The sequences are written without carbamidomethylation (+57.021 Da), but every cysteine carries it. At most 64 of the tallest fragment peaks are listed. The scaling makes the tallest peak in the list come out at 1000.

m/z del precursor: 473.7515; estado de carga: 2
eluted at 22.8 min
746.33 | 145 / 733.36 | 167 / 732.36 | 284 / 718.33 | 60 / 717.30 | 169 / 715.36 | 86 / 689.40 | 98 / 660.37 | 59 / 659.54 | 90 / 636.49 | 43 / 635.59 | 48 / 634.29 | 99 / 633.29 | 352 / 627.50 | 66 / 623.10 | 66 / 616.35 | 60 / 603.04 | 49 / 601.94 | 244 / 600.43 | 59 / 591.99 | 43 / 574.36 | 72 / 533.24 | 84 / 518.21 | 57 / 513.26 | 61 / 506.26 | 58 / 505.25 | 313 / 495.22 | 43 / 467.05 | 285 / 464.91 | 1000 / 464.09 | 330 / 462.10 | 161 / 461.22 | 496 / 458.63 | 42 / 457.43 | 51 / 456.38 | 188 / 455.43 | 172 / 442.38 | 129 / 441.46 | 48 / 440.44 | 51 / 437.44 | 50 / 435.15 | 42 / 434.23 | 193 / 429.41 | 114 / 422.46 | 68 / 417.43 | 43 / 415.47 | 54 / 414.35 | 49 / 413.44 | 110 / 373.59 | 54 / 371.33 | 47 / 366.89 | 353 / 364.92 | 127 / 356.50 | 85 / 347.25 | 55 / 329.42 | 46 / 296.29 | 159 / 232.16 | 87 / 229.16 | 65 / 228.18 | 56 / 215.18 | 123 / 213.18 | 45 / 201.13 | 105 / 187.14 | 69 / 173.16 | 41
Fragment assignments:
232.16 y2 +GR
347.25 y3 +D
434.23 y4 +S
505.25 y5 +A
633.29 y6 +Q
732.36 y7 +V
366.89 y7^2
215.18 b2 +LT
442.38 b4 +VQ
513.26 b5 +A
600.43 b6 +S
715.36 b7 +D
616.35 y6-NH3
296.29 b3-H2O
495.22 b5-H2O
187.14 a2
464.91 prec-H2O^2
435.15 y4 M+1
506.26 y5 M+1
634.29 y6 M+1
733.36 y7 M+1
Sequence: LTVQASDGR
Match confidence: confident
Theoretical neutral mass: 945.4880 Da
Precursor mass error: +0.5 ppm
Matched intensity: 46%
Cleavages seen: 6 of 8

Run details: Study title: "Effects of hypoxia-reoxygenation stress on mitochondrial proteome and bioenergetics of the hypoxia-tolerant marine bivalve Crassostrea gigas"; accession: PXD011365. The sample material stems from Magallana gigas. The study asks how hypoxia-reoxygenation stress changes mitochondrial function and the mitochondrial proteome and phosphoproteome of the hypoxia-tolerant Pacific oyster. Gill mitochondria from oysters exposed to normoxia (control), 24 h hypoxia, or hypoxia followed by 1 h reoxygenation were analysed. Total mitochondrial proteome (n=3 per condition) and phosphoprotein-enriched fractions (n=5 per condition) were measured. Experimental condition: material: gill mitochondria; extract: phosphoprotein-enriched mitochondrial proteins. Enzyme used for proteolysis: trypsin. Spectra were acquired by CID fragmentation. MS2 resolution: low (0.5 m/z tolerance).